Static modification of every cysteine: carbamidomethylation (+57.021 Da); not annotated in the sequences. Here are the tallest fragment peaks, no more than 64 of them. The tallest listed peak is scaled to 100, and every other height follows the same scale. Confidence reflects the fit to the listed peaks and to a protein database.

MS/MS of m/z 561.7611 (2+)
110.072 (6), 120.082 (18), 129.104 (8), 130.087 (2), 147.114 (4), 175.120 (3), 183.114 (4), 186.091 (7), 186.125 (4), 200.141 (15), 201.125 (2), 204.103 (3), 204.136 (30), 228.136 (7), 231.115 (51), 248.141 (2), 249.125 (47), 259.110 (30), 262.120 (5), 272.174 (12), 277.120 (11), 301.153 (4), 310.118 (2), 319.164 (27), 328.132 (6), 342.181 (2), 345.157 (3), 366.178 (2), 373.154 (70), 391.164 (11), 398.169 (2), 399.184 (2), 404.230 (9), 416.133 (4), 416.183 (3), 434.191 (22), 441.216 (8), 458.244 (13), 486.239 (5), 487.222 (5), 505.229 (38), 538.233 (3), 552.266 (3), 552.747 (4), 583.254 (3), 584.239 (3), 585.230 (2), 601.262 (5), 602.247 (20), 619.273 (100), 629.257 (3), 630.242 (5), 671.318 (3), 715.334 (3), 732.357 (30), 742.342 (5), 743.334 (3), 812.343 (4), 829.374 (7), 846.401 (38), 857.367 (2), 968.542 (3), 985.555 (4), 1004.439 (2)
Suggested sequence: Q(+0.98)FNINADDGK - 0.99
Molecular formula: C47H71N13O19
Precursor error: +7.8 ppm
Backbone bonds with an ion: 8 of 9
From protein: Cadherin-8 (CDH8, P55286)
Protein's organism: Homo sapiens
Residues whose order the peaks leave open: Q1-F2
Peak assignments: y1 = 147.114; y2 = 204.136; y3 = 319.164; y4 = 434.191; y5 = 505.229; y6 = 619.273; y7 = 732.357; y8 = 846.401; b2 = 277.120; b3 = 391.164; y1-H2O = 129.104; y1-NH3 = 130.087; y2-H2O = 186.125; y3-H2O = 301.153; y4-H2O = 416.183; y6-NH3 = 602.247; y7-NH3 = 715.334; y8-NH3 = 829.374; b2-H2O = 259.110; b3-H2O = 373.154; b4-H2O = 486.239; b4-NH3 = 487.222; b5-NH3 = 601.262; b6-H2O = 671.318; a2 = 249.125; internal NA = 186.091; internal NI-CO = 200.141; internal NI = 228.136; internal FN = 262.120; internal NIN = 342.181; imm. F = 120.082

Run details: The analysed material came from Homo sapiens. Cleaved with trypsin. Precursor fragmentation: HCD.